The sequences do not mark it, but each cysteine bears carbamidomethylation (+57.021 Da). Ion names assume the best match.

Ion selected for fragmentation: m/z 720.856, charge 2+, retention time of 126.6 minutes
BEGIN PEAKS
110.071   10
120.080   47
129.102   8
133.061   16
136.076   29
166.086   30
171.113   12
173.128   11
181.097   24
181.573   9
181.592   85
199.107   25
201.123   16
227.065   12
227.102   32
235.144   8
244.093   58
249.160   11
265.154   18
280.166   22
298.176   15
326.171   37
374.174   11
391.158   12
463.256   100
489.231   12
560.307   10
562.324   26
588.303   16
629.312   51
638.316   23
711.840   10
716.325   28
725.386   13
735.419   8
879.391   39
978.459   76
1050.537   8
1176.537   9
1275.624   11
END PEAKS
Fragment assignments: immonium F (120.080) | immonium Y (136.076) | y1 (166.086) | internal PT-CO (171.113) | internal TV-CO (173.128) | internal PT-H2O (181.097) | internal PT (199.107) | internal TV (201.123) | b2-NH3 (227.065) | internal PE (227.102) | b2 (244.093) | y2 (265.154) | internal VPT-H2O (280.166) | internal VPT (298.176) | internal PEV (326.171) | internal FPE (374.174) | b3 (391.158) | y4 (463.256) | internal PEVY (489.231) | y5 (562.324) | internal PEVYV (588.303) | b6 (716.325) | y6 (725.386) | b7 (879.391) | b8 (978.459) | b11 (1275.624)
Match: DQFPEVYVPTVF 99%
PTMs: none | Elemental formula: C70H97N13O20 | Explained intensity: 73% | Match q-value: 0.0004

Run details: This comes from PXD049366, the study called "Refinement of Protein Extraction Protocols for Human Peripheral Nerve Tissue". organism=Homo sapiens. Proteins were proteolysed with trypsin. Acquisition details: instrument Orbitrap Eclipse, fragmentation HCD.